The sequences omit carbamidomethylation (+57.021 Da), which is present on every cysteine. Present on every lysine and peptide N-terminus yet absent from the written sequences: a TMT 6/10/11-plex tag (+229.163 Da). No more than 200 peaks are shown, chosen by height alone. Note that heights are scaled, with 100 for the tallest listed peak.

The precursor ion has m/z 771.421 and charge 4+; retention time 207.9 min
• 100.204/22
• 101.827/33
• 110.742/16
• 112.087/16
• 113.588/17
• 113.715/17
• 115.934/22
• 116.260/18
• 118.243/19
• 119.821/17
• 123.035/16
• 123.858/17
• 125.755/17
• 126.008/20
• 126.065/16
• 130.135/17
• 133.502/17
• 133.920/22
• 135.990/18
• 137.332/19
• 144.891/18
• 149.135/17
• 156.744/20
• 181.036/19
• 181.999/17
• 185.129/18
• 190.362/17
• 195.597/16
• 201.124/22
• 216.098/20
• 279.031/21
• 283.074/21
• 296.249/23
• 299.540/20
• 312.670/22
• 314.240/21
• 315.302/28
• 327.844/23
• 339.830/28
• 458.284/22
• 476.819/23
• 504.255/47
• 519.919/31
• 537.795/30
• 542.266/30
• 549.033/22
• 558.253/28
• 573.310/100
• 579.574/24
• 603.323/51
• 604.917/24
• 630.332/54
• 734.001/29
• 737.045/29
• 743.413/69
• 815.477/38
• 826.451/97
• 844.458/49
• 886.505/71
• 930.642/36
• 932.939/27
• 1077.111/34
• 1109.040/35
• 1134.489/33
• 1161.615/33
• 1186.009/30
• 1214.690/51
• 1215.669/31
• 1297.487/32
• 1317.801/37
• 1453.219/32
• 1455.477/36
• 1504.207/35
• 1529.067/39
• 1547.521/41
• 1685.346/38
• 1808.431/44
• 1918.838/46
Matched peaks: Imm-R-NH3 112.087, reporter 130.135, int AGS 216.098, b2 458.284, y5 504.255, b3 573.310, y6 603.323, b4 630.332, b5 743.413, y8 815.477, b6-H2O 826.451, b6 844.458, y9 886.505, b10 1214.690
Peptide call: LDN[+0.9840]GLTVASLENNSPISQIALVVNAGSR (confidence 90%)
Chemical formula: C129[13C]4H225N36[15N]O46
Bonds covered: 10 of 27
Stretches of unproven order: L1-D2, V7-L10, E11-I19, L21-V22, N24-R28

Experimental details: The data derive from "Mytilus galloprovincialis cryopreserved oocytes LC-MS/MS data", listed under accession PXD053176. The sample was taken from Mytilus galloprovincialis. Conditions of this sample: material: oocytes; multiplexed conditions: seawater control, DMSO 1.5 M, ethylene glycol 1.5 M, each cryoprotectant with flash freezing or monitored slow freezing; fraction: 6. Cleaved with trypsin. Spectrometer: LTQ Orbitrap Elite.